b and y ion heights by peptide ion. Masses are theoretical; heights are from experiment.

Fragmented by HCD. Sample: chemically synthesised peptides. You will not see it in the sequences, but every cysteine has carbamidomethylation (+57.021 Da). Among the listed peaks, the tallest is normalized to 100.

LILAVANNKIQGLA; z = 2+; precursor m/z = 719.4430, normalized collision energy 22
203.139 / 14 "y(2)"
227.175 / 52 "b(2)"
260.160 / 26 "y(3)"
340.259 / 46 "b(3)"
388.219 / 36 "y(4)"
411.297 / 61 "b(4)"
469.295 / 1 "b(9) 2+"
501.303 / 5 "y(5)"
510.365 / 58 "b(5)"
514.298 / 2 "y(10) 2+"
525.837 / 2 "b(10) 2+"
549.817 / 5 "y(11) 2+"
581.402 / 25 "b(6)"
589.866 / 25 "b(11) 2+"
606.359 / 31 "y(12) 2+"
618.377 / 100 "b(12) 2+"
629.398 / 6 "y(6)"
674.919 / 73 "b(13) 2+"
695.445 / 5 "b(7)"
743.441 / 14 "y(7)"
809.488 / 2 "b(8)"
857.484 / 43 "y(8)"
928.521 / 85 "y(9)"
937.583 / 9 "b(9)"
1027.589 / 43 "y(10)"
1050.667 / 45 "b(10)"
1098.627 / 30 "y(11)"
1178.726 / 38 "b(11)"
1211.711 / 19 "y(12)"
1235.747 / 24 "b(12)"

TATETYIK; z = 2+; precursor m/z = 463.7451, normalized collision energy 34
147.113 / 62 "y(1)"
173.092 / 69 "b(2)"
260.197 / 37 "y(2)"
274.140 / 3 "b(3)"
403.182 / 4 "b(4)"
423.260 / 27 "y(3)"
524.308 / 46 "y(4)"
653.350 / 31 "y(5)"
754.398 / 100 "y(6)"
825.435 / 25 "y(7)"

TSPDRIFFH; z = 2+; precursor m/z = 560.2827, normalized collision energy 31
156.077 / 88 "y(1)"
189.087 / 25 "b(2)"
286.140 / 1 "b(3)"
303.145 / 17 "y(2)"
360.203 / 6 "y(5) 2+"
450.214 / 3 "y(3)"
466.243 / 100 "y(7) 2+"
509.759 / 28 "y(8) 2+"
557.268 / 5 "b(5)"
563.298 / 2 "y(4)"
670.352 / 8 "b(6)"
719.399 / 5 "y(5)"
817.420 / 19 "b(7)"
834.426 / 3 "y(6)"
931.478 / 48 "y(7)"
964.489 / 41 "b(8)"
1018.510 / 2 "y(8)"

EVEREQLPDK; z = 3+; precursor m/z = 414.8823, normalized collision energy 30
147.113 / 32 "y(1)"
180.100 / 10 "y(3) 2+"
262.140 / 34 "y(2)"
359.193 / 100 "y(3)"
443.243 / 20 "y(7) 2+"
472.277 / 16 "y(4)"
507.764 / 36 "y(8) 2+"
557.299 / 9 "y(9) 2+"
729.378 / 3 "y(6)"
771.363 / 2 "b(6)"

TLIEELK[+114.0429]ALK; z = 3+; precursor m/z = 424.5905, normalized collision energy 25
147.113 / 26 "y(1)"
215.139 / 96 "b(2)"
260.197 / 15 "y(2)"
287.190 / 2 "y(4) 2+"
328.223 / 6 "b(3)"
331.234 / 27 "y(3)"
343.732 / 4 "y(5) 2+"
408.253 / 2 "y(6) 2+"
457.266 / 7 "b(4)"
471.269 / 2 "b(7) 2+"
472.774 / 14 "y(7) 2+"
529.316 / 100 "y(8) 2+"
573.372 / 34 "y(4)"
585.858 / 6 "y(9) 2+"
586.308 / 8 "b(5)"
686.456 / 18 "y(5)"
699.392 / 3 "b(6)"
815.499 / 59 "y(6)"
944.541 / 44 "y(7)"

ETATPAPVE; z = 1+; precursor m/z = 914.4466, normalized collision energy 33
231.098 / 3 "b(2)"
247.129 / 8 "y(2)"
302.135 / 6 "b(3)"
344.182 / 100 "y(3)"
403.182 / 8 "b(4)"
415.219 / 9 "y(4)"
500.235 / 2 "b(5)"
512.271 / 35 "y(5)"
571.272 / 4 "b(6)"
613.319 / 4 "y(6)"

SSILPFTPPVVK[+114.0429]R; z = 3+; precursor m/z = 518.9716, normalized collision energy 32
175.071 / 8 "b(2)"
175.119 / 3 "y(1)"
288.155 / 20 "b(3)"
356.727 / 18 "y(5) 2+"
401.239 / 8 "b(4)"
405.253 / 100 "y(6) 2+"
417.257 / 4 "y(2)"
455.777 / 5 "y(7) 2+"
498.292 / 3 "b(5)"
516.325 / 12 "y(3)"
577.838 / 11 "y(9) 2+"
615.394 / 9 "y(4)"
634.380 / 3 "y(10) 2+"
645.361 / 2 "b(6)"
712.446 / 58 "y(5)"
746.408 / 2 "b(7)"
809.499 / 58 "y(6)"
910.547 / 14 "y(7)"
1057.615 / 4 "y(8)"
1154.668 / 2 "y(9)"

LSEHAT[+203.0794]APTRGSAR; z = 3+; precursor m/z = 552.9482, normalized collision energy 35
175.119 / 49 "y(1)"
201.123 / 14 "b(2)"
246.156 / 4 "y(2)"
372.709 / 16 "y(7) 2+"
390.210 / 19 "y(4)"
408.228 / 19 "y(8) 2+"
467.225 / 29 "b(4)"
538.262 / 25 "b(5)"
560.291 / 21 "y(9) 2+"
595.810 / 100 "y(10) 2+"
662.828 / 18 "b(11) 2+"
664.339 / 62 "y(11) 2+"
728.861 / 21 "y(12) 2+"
744.411 / 18 "y(7)"
772.377 / 25 "y(13) 2+"
815.448 / 5 "y(8)"